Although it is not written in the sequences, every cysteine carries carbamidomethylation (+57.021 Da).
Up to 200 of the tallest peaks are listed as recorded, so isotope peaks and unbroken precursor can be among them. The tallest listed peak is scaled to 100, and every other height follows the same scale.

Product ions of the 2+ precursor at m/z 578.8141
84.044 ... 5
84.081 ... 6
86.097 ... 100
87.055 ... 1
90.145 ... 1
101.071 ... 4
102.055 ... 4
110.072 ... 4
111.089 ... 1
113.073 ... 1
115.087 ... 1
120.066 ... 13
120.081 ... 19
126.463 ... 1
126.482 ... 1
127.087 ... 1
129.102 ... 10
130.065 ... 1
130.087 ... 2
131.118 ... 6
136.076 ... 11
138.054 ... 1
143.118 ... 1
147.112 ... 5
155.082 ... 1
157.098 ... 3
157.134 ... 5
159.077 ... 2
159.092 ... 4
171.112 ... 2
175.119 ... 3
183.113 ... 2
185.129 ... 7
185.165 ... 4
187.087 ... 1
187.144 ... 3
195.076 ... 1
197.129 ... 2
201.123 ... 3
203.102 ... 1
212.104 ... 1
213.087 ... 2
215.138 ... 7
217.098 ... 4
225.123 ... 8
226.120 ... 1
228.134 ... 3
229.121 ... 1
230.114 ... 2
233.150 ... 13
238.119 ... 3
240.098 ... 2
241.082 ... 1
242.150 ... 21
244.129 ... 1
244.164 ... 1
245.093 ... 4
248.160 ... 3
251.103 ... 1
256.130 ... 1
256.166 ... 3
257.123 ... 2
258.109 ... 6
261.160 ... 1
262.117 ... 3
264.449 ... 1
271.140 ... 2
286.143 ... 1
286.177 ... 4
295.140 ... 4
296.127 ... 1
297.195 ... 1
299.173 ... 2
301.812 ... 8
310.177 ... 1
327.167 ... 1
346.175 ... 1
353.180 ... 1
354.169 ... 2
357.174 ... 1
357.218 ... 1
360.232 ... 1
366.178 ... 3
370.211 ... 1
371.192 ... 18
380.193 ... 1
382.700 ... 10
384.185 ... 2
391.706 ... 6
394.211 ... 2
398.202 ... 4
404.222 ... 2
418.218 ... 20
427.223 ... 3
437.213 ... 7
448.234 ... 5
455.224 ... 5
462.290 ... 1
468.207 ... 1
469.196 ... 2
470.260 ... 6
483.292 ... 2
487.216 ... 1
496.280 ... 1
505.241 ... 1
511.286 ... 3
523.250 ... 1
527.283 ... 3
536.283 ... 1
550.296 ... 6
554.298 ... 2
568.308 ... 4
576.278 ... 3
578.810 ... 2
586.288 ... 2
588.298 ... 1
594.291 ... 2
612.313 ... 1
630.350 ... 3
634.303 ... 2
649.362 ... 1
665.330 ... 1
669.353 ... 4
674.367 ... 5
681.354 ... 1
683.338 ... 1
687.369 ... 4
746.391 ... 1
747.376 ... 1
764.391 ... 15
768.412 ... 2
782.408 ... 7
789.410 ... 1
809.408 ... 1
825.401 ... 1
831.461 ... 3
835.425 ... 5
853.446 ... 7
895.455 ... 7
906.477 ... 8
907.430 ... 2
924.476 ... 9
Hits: {"IQEVGPGTAALT": "high, 99%"}
Calculated monoisotopic mass: 1155.6136 Da | Mass error: +0.1 ppm | Intensity explained: 56% | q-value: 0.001 | Protein match: Probable endonuclease LCL3 (SMACR_05033, A0A8S9A2R0) | Precursor neutral mass: 1155.614 Da | Peptide ends: one end was not made by the enzyme
Ions assigned: 84.044 = Imm-E-H2O, 86.097 = Imm-L/I, 101.071 = Imm-Q, 102.055 = y1-H2O, 120.066 = y1, 127.087 = int GP-CO, 129.102 = int VG-CO, 155.082 = int GP, 157.098 = int VG, 157.134 = int AL-CO, 159.077 = int GT, 185.129 = int AL, 212.104 = int GPG, 215.138 = y2-H2O, 225.123 = b2-NH3, 226.120 = int TAA-H2O, 230.114 = int GTA, 233.150 = y2, 238.119 = int PGT-H2O, 240.098 = int QE-H2O, 242.150 = b2, 244.129 = int TAA, 256.130 = int PGT, 256.166 = int AAL, 258.109 = int QE, 286.143 = int EVG, 286.177 = y3-H2O, 327.167 = int PGTA, 353.180 = b3-H2O, 354.169 = b3-NH3, 357.174 = int QEV, 357.218 = y4-H2O, 371.192 = b3, 398.202 = int PGTAA, 470.260 = b4, 511.286 = int PGTAAL, 527.283 = b5, 630.350 = y7, 669.353 = y8-H2O, 681.354 = b7, 687.369 = y8, 764.391 = b8-H2O, 768.412 = y9-H2O, 782.408 = b8, 835.425 = b9-H2O, 853.446 = b9, 906.477 = b10-H2O, 924.476 = b10

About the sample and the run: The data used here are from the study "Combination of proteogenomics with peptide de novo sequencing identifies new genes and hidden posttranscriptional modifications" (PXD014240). The biological source of the sample is Sordaria macrospora. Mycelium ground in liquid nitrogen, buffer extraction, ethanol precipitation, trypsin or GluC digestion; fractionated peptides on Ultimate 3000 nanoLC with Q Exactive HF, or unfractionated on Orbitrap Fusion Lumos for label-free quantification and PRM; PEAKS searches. The sample: strain: R19027 (wild type); genotype: wild type; genome: PRJNA391581; material: mycelium; time: 7 days; medium: BMM liquid medium; method: trypsin digestion, pH 8. For digestion, trypsin was used.